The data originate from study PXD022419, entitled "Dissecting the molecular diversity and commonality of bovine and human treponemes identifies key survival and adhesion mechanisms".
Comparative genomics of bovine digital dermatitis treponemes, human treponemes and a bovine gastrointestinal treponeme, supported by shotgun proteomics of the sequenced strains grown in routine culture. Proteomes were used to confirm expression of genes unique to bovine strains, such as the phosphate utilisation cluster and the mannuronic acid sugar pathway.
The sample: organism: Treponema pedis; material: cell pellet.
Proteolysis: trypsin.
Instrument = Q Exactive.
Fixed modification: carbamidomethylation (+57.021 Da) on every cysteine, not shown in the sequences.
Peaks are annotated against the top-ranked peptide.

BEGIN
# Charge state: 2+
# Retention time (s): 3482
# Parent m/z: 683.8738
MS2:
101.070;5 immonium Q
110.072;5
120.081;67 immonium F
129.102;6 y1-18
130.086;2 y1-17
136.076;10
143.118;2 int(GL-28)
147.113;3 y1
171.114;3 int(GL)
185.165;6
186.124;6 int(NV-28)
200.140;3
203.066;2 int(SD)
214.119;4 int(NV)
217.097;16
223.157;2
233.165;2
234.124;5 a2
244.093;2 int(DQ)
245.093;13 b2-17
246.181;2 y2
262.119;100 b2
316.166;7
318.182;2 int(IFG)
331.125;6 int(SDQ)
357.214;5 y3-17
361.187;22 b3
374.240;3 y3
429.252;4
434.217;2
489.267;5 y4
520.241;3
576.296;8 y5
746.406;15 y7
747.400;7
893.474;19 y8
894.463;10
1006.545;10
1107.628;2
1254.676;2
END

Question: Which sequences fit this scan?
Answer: FNVIFGLSDQVK 99%

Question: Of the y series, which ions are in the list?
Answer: y1, y2, y3, y4, y5, y7 and y8.

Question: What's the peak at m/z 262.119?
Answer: m/z 262.119 is labelled b2, which refers to the first 2 residues (FN), charge 1+.

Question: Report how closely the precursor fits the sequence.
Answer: Calc. m/z 683.8719, error +2.8 ppm.

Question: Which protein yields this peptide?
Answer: Methyl-accepting chemotaxis protein DmcB (dmcB, S5ZLD7, Treponema pedis), residues 627 to 638 (not unique: other genes encoding it, 1).